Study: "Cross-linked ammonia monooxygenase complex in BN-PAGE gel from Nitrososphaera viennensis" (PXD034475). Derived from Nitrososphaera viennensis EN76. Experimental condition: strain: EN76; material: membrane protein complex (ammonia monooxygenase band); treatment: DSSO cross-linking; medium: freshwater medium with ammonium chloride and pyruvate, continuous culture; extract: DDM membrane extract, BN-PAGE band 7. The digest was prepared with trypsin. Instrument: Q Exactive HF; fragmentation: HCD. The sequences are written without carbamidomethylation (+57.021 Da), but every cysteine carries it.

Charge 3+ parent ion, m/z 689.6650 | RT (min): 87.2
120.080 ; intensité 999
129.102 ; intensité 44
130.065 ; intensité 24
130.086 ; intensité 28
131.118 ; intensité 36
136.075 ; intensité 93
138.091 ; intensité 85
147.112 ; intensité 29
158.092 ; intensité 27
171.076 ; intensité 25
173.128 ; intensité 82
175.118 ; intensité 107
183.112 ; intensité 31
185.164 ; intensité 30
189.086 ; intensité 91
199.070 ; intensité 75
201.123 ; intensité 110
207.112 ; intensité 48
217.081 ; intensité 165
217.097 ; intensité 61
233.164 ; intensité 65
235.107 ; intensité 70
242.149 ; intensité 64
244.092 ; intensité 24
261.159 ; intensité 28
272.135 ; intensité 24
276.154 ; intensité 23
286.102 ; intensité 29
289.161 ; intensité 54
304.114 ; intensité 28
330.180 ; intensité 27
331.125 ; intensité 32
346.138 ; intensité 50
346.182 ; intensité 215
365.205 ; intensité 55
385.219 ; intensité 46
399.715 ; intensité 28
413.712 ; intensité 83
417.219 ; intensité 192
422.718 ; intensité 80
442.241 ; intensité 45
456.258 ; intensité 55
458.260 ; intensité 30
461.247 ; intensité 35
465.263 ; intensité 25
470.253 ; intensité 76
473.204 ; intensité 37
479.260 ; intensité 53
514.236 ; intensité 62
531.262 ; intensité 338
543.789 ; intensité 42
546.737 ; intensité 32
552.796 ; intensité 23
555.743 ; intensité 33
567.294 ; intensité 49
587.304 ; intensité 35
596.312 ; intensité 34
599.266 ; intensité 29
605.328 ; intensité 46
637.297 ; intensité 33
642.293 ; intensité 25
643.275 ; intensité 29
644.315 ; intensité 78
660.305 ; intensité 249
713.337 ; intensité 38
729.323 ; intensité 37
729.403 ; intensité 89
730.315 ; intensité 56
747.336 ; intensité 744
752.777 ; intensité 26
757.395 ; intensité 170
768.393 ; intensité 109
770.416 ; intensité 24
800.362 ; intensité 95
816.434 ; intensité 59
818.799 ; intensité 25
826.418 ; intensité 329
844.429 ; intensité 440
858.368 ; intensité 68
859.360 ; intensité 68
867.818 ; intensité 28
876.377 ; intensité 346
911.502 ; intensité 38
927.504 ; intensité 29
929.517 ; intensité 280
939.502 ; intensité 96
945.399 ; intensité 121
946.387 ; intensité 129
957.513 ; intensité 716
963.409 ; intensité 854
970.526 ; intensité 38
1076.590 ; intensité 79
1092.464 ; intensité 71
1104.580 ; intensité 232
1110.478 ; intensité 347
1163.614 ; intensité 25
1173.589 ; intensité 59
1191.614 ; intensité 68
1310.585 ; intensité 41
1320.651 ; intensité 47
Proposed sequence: DLRGW(+15.99)LSLFSESENAGNR - 0.90
PTMs: oxidation on W5
Calculated mass: 2065.9817 Da
Backbone bonds with an ion: 15 of 17
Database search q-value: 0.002
Source protein: Ammonia monooxygenase subunit B (amoB, A0A060HVN7)
Protein's organism: Nitrososphaera viennensis
Precursor neutral mass: 2065.973 Da
Fragment assignments:
120.08: imm(F)
158.09: y1-NH3
175.12: y1
189.09: int(SE-CO)
199.07: int(SE-H2O)
201.12: a2
207.11: int(FS-CO)
217.08: int(SE)
217.10: int(FS-H2O)
233.16: int(LF-CO)
235.11: int(FS)
244.09: int(EN)
261.16: int(LF)
272.14: y2-NH3
286.10: int(SES-H2O)
289.16: y2
304.11: int(SES)
331.13: int(SEN)
346.18: y3
385.22: b3
413.71: b7-H2O++
417.22: y4
422.72: b7++
442.24: b4
470.25: b8-H2O++
473.20: y9-H2O++
479.26: b8++
514.24: y5-NH3
531.26: y5
543.79: b9-H2O++
546.74: y10-H2O++
552.80: b9++
555.74: y10++
587.30: b10-H2O++
596.31: b10++
642.29: y6-H2O
643.28: y6-NH3
644.32: b5
660.31: y6
729.32: y7-H2O
729.40: a6
730.32: y7-NH3
747.34: y7
757.40: b6
816.43: a7
826.42: b7-H2O
844.43: b7
858.37: y8-H2O
859.36: y8-NH3
876.38: y8
929.52: a8
939.50: b8-H2O
945.40: y9-H2O
946.39: y9-NH3
957.51: b8
963.41: y9
1076.59: a9
1092.46: y10-H2O
1104.58: b9
1110.48: y10
1163.61: a10
1191.61: b10
1310.59: y12
1320.65: b11